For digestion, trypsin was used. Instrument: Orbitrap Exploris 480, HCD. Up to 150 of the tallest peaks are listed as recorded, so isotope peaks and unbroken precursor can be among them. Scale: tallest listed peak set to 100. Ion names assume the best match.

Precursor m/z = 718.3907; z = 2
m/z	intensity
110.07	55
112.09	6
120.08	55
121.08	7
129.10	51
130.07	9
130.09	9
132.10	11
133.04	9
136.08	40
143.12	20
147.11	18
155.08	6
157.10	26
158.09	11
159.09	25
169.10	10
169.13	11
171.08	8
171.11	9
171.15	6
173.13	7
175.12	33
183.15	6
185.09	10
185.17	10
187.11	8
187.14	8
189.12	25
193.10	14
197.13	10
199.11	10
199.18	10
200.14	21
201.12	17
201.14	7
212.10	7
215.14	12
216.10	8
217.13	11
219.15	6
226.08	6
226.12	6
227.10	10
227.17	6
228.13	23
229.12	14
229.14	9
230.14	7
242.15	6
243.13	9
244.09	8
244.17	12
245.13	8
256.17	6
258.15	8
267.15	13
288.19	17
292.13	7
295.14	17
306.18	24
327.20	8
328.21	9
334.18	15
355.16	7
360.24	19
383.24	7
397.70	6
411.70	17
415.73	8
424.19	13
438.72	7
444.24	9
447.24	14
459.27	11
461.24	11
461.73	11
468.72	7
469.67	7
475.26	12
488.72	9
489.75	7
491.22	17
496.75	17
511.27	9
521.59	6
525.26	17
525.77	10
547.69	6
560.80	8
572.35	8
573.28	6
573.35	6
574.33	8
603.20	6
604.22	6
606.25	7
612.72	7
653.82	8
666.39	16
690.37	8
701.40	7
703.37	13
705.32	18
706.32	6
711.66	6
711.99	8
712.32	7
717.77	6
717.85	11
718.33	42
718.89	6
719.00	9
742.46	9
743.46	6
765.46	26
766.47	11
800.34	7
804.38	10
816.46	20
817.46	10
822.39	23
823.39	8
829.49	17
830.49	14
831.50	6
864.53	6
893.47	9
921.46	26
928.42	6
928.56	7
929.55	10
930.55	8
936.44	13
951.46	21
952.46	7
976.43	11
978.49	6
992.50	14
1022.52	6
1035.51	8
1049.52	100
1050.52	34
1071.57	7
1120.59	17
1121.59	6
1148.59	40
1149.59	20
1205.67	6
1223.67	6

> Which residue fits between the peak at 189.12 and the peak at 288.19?
The separation is 99.07, consistent with valine (V) at residue mass 99.07.

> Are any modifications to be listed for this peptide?
Yes. What should be reported: carbamidomethylation on C8.

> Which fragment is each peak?
1049.52 [b11], 110.07 [Imm-H], 1148.59 [b12], 1050.52 [b11 iso1], 921.46 [b9], 189.12 [y2], 228.13 [internal-VAG], 822.39 [b8], 1149.59 [b12 iso1], 143.12 [a2], 496.75 [b10²⁺], 288.19 [y3], 525.26 [b11²⁺], 1120.59 [a12], 411.70 [b8²⁺], 992.50 [b10], 132.10 [y1], 461.73 [b9²⁺ iso1], 461.24 [b9²⁺], 804.38 [b8-H2O], 525.77 [b11²⁺ iso1], 171.11 [b2], 133.04 [Imm-C(cam)], 893.47 [a9], 229.14 [internal-VAG iso1], 327.20 [internal-VAGV], 823.39 [b8 iso1], 256.17 [internal-GVV], 1121.59 [a12 iso1]

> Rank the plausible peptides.
IGLHSGPC(cam)VAGVVGL
Chance of being right: 99%
Competing matches: n/a

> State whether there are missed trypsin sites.
Missed cleavages: none.